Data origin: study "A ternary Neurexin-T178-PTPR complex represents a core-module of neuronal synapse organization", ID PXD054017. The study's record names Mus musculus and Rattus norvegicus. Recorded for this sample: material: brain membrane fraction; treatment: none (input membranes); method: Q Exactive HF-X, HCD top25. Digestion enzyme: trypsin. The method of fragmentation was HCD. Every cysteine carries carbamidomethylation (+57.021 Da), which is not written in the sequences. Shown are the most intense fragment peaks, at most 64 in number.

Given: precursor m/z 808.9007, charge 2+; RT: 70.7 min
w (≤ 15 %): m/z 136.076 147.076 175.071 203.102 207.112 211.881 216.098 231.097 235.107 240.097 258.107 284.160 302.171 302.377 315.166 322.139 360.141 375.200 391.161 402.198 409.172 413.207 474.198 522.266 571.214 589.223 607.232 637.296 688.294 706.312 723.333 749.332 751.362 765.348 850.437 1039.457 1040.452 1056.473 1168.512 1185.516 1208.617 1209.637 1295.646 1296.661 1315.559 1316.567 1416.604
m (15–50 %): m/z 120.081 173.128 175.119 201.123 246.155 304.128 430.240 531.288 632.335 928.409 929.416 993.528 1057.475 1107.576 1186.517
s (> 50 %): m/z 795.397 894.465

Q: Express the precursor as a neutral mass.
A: First m/z − 1.00728, then × 2: 1615.787 Da.

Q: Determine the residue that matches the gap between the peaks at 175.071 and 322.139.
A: Delta = 147.068; match: phenylalanine (F) (residue mass 147.068).

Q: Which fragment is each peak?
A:
175.12	y1 +R
430.24	y4 +PGT
531.29	y5 +T
632.34	y6 +T
795.40	y7 +Y
894.47	y8 +V
993.53	y9 +V
1107.58	y10 +N
1208.62	y11 +T
1295.65	y12 +S
175.07	b2 +SS
322.14	b3 +F
409.17	b4 +S
723.33	b7 +TNV
304.13	b3-H2O
391.16	b4-H2O
607.23	b6-NH3
147.08	a2
203.10	int. TT
207.11	int. SF-CO
216.10	int. TN
235.11	int. SF
315.17	int. TNV
402.20	int. STNV
120.08	Imm-F
136.08	Imm-Y
1209.64	y11 isotope
1296.66	y12 isotope

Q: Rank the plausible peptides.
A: SSFSTNVVYTTPGTR
Estimated probability: 99%
Another precursor seems to contribute: SLTEEQYQDFEAR, charge 2, m/z 808.37; its peaks: b2 201.12, y2 246.16, b3 302.17, y3 375.20, y4 522.27, y5 637.30, y6 765.35, y7 928.41, y8 1056.47, y9 1185.52